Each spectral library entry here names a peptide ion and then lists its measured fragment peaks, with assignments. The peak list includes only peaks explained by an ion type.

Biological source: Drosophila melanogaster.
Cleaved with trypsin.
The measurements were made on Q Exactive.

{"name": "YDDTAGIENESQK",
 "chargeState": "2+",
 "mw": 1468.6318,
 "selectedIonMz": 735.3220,
 "masses": [904.434, 136.076, 975.465, 242.149, 394.125, 605.290, 251.102, 362.201, 279.097, 230.113, 129.102, 147.113],
 "heights": [100, 82, 61, 47, 21, 16, 16, 15, 15, 12, 11, 7],
 "label": ["y8", "Imm-Y", "y9", "int. AGI", "b3", "y5", "a2", "y3", "b2", "int. TAG", "y1-H2O", "y1"]}
Match confidence: confident